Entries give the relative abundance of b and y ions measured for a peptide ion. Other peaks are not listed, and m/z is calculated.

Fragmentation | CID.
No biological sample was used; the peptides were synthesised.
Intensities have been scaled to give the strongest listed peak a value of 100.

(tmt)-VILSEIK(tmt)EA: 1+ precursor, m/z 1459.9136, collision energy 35
442.323 5 b2
555.407 8 b3
576.355 12 y3
642.439 7 b4
689.440 12 y4
771.481 27 b5
818.482 5 y5
884.565 26 b6
905.514 16 y6
1018.598 15 y7
1131.682 21 y8
1241.823 84 b7
1370.866 100 b8

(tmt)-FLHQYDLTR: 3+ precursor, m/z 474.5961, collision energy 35
175.119 5 y1
276.167 13 y2
314.194 34 b3 2+
377.239 8 b1
378.224 58 b4 2+
389.251 100 y3
398.203 12 y6 2+
459.755 17 b5 2+
466.733 4 y7 2+
490.323 49 b2
504.278 33 y4
517.269 33 b6 2+
573.811 4 b7 2+
624.335 3 b8 2+
627.382 65 b3
667.341 63 y5
755.440 1 b4
795.400 22 y6

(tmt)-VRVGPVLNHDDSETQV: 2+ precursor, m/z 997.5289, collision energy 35
329.239 2 b1
347.193 1 y3
476.235 1 y4
485.340 4 b2
532.843 3 b8 2+
563.267 1 y5
579.257 2 y10 2+
584.408 4 b3
601.372 5 b9 2+
641.430 6 b4
658.885 48 b10 2+
716.399 100 b11 2+
738.482 2 b5
755.363 1 y14 2+
759.915 5 b12 2+
793.321 1 y7
824.436 32 b13 2+
833.413 2 y15 2+
837.551 8 b6
874.960 15 b14 2+
930.380 28 y8
938.989 64 b15 2+
950.635 13 b7
1044.423 5 y9
1064.678 14 b8
1157.507 3 y10
1201.737 9 b9
1316.764 12 b10
1353.628 1 y12
1410.650 2 y13
1431.791 10 b11
1509.718 2 y14
1647.865 2 b13
1665.819 3 y15